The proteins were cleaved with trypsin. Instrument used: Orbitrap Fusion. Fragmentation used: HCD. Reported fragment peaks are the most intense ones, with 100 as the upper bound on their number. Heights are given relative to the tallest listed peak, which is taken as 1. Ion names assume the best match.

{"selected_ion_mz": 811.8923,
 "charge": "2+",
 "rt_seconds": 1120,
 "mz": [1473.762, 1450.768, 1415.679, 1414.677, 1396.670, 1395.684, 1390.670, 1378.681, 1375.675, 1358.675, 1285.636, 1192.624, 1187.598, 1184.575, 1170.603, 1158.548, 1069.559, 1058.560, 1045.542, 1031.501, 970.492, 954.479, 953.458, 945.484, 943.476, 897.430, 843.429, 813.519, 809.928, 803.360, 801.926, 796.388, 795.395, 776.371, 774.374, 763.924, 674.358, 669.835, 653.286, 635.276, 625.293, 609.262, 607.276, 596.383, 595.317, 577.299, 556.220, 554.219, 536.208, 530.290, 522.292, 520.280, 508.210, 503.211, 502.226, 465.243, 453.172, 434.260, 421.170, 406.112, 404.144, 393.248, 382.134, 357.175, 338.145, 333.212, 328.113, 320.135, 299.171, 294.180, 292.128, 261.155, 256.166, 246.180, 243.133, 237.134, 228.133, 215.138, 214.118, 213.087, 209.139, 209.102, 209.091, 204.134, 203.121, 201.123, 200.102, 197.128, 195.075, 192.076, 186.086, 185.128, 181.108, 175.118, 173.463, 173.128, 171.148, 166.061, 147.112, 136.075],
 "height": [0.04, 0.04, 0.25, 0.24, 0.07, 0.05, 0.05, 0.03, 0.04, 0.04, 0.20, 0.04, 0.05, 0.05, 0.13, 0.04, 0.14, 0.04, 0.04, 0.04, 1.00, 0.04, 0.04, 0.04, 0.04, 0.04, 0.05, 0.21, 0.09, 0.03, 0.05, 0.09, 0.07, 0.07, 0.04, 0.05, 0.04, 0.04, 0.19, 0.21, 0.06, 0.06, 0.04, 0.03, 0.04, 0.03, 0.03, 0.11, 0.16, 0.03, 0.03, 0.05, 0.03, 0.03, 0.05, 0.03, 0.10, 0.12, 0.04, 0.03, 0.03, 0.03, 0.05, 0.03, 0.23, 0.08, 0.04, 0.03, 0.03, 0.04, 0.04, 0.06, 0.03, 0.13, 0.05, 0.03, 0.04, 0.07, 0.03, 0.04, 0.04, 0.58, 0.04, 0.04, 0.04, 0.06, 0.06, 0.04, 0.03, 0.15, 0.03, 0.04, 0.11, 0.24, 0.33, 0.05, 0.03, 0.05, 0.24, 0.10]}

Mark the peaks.
175.118 = y1 +R | 774.374 = y7 | 970.492 = y9 +PV | 1069.559 = y10 +V | 1170.603 = y11 +T | 1285.636 = y12 +D | 1414.677 = y13 +E | 776.371 = y14++ +H | 209.102 = b2 +AH | 338.145 = b3 +E | 453.172 = b4 +D | 554.219 = b5 +T | 653.286 = b6 +V | 953.458 = y9-NH3 | 577.299 = y11-NH3++ | 1396.670 = y13-H2O | 320.135 = b3-H2O | 536.208 = b5-H2O | 635.276 = b6-H2O | 181.108 = a2 | 625.293 = a6 | 173.128 = internal TV-CO | 186.086 = internal AN | 197.128 = internal VP | 201.123 = internal TV | 215.138 = internal EI-CO | 243.133 = internal EI | 382.134 = internal HED | 1415.679 = y13 13C

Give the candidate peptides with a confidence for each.
AHEDTVPVANGEIDR [0.99]

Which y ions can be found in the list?
y1, y7, y9, y10, y11, y12, y13 and y14.